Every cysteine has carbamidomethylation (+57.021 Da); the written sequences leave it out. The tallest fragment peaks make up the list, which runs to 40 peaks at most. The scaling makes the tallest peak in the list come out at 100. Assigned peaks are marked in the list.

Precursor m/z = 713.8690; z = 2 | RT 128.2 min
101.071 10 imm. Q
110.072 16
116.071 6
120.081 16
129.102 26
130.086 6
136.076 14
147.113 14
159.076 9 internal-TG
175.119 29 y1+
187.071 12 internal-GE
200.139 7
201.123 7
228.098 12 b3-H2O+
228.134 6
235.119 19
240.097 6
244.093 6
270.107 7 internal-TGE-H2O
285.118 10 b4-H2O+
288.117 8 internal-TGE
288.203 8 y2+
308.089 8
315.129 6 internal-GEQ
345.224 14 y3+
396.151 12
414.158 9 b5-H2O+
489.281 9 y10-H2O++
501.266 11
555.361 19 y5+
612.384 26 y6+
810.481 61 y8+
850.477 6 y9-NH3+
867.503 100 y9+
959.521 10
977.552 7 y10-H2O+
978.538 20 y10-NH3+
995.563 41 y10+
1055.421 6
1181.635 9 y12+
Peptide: GSTGEQGPTGPLGLR (near certain, 99%)
PTMs: none; Theoretical neutral mass: 1425.7212 Da; Precursor mass error: +1.6 ppm; Bonds covered: 9 of 14; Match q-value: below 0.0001; Protein's organism: Danio rerio; Precursor neutral mass: 1425.723 Da; Order not fixed by the main ion series: G1-T3, G4-E5, P8-T9, P11-L12

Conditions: Organism of origin: Danio rerio. Recorded for this sample: material: whole brain homogenate. Proteins were proteolysed with trypsin. Data were collected on Q Exactive.